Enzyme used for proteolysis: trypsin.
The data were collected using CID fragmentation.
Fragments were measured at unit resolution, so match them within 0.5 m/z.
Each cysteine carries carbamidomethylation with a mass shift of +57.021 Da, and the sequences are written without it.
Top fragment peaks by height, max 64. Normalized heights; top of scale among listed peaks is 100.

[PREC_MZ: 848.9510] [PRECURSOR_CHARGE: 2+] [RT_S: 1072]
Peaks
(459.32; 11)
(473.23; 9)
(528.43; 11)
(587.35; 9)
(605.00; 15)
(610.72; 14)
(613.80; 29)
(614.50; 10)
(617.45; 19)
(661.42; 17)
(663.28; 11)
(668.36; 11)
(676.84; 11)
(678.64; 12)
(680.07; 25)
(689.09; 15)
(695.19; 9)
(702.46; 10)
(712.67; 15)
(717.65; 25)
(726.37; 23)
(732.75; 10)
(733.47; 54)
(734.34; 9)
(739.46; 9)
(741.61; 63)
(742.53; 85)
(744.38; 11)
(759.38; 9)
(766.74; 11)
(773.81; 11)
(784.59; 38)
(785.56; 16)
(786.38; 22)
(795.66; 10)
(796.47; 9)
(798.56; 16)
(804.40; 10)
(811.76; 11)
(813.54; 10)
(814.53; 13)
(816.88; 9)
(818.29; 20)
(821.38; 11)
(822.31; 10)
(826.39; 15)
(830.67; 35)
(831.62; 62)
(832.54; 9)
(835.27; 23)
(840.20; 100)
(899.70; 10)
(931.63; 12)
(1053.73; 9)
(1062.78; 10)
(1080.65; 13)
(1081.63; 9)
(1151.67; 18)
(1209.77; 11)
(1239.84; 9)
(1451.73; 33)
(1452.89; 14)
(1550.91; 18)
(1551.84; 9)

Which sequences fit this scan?
EIVEGNRGPQASNVVK (confidence 99%)

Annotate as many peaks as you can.
840.20 -> parent-H2O²⁺, 784.59 -> y15²⁺, 1451.73 -> b14, 617.45 -> y6, 1550.91 -> b15, 1151.67 -> b11, 798.56 -> b7, 1452.89 -> b14 13C, 1080.65 -> b10, 678.64 -> y13²⁺, 459.32 -> y4, 899.70 -> y9, 1081.63 -> b10 13C, 1551.84 -> b15 13C

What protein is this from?
Cold shock protein CspD (cspD, P51777), residues 50 to 65.

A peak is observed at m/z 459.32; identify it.
The peak at m/z 459.32 comes from y4, that is, the last 4 residues (NVVK), charge 1+.

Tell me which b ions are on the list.
b7, b10, b11, b14 and b15.